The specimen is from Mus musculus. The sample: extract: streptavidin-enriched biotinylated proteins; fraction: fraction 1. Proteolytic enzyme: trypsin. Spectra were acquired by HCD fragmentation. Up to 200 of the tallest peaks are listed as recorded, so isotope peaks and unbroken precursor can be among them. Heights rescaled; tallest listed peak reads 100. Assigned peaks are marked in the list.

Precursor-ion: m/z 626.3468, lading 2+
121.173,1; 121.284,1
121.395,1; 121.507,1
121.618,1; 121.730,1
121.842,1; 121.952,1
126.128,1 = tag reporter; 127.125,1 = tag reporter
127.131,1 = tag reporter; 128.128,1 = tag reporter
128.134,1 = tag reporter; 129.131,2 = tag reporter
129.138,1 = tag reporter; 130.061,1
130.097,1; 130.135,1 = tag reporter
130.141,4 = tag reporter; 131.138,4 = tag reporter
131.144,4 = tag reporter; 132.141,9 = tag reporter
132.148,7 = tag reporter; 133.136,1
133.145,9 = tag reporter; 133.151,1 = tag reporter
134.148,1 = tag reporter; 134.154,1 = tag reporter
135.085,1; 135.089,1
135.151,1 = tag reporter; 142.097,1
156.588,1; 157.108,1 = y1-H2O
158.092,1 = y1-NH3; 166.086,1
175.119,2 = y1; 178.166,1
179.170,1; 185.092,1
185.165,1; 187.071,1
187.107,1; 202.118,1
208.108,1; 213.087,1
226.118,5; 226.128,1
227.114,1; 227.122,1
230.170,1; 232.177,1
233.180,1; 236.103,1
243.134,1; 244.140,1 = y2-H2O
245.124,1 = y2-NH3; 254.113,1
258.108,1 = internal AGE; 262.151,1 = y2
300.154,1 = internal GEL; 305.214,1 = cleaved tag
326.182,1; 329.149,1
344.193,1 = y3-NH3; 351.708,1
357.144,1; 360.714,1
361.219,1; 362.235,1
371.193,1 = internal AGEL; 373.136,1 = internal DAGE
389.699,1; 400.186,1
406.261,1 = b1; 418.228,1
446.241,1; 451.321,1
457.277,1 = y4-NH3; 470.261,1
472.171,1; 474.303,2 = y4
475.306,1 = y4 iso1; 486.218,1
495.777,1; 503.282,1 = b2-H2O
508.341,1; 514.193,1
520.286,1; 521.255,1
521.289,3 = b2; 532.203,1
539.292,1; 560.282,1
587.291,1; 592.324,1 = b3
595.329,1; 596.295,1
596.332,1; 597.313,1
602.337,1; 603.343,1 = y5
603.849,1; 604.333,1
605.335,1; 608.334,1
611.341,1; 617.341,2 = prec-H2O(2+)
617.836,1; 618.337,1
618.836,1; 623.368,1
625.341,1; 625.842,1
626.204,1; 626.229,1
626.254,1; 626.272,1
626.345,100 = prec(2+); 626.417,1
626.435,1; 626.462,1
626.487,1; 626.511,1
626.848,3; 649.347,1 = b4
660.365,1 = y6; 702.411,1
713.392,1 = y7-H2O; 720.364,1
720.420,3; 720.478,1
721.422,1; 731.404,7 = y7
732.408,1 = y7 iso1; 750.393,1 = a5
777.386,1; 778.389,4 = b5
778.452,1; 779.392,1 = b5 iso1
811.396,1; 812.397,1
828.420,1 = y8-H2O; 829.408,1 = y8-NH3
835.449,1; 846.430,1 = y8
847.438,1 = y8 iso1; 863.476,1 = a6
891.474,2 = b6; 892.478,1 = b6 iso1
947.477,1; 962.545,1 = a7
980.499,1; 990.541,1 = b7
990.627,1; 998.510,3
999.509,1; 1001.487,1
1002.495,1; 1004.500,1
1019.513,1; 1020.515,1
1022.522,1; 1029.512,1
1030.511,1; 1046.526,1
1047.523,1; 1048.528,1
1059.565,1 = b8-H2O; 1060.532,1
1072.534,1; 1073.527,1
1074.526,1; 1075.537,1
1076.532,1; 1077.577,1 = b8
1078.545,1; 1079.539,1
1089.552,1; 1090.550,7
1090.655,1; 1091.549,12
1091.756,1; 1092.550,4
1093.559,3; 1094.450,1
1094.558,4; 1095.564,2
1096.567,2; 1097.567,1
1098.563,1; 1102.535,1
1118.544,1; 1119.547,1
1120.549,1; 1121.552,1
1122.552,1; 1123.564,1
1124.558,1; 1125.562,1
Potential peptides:
1. [TMTpro]-TDAGELVSR - 99%
Theoretical neutral mass: 1250.6791 Da | Error: -0.1 ppm | Backbone bonds with an ion: 8 of 8 | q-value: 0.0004